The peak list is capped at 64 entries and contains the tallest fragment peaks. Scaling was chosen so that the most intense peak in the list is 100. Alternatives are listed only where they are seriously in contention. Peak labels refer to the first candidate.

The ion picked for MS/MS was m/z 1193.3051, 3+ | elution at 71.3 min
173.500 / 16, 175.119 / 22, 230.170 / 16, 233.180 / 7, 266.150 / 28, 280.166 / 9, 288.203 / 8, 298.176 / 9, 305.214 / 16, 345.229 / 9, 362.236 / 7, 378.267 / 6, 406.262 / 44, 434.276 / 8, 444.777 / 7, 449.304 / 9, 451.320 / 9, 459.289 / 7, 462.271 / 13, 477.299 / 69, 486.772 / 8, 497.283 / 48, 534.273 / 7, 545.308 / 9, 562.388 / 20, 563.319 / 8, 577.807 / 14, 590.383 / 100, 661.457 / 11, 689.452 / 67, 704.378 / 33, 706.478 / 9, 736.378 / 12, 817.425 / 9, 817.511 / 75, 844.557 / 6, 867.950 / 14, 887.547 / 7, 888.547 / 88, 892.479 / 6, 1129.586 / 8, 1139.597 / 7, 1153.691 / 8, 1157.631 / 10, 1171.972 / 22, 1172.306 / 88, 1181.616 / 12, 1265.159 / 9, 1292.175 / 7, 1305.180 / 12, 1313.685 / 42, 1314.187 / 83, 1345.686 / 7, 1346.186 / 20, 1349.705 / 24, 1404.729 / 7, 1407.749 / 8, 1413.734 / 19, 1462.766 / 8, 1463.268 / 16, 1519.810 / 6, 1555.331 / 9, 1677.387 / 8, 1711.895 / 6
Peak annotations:
175.119 → y1
266.150 → internal APP
280.166 → internal PVT-H2O
298.176 → internal PVT
305.214 → whole tag
378.267 → a1
406.262 → b1
449.304 → a2
459.289 → b2-H2O
462.271 → internal PPAPV
477.299 → b2
486.772 → y9(2+)
497.283 → y5
562.388 → a3
563.319 → internal PPAPVT
590.383 → b3
661.457 → a4
689.452 → b4
704.378 → y14-CH4SO(2+)
736.378 → y14(2+)
817.511 → b5
888.547 → b6
1139.597 → y11-NH3
1153.691 → b9
1171.972 → precursor-CH4SO(3+)
1313.685 → y26-CH4SO(2+)
1314.187 → y26-CH4SO(2+) M+1
1345.686 → y26(2+)
1346.186 → y26(2+) M+1
1407.749 → y14-CH4SO
What it could be:
- (tmtpro)-TALVQAPPAPVTVTETPEPAM(ox)PSGVYRPPGAR, probability 90%
Modifications: a TMTpro tag on the N-terminus and oxidation on M21 | Molecular formula: C153[13C]7H258N40[15N]2O48S | Monoisotopic mass: 3576.8935 Da | Precursor neutral mass: 3576.893 Da | Residues whose order the peaks leave open: P7-A9, P10-E18, P19-S23, G24-R27, P28-A31

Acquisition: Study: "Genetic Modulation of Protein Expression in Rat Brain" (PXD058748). Biological source: Rattus norvegicus. Sample conditions: material: whole brain. Proteolysis was carried out with trypsin. The instrument in this experiment was Orbitrap Fusion; ions were fragmented by HCD.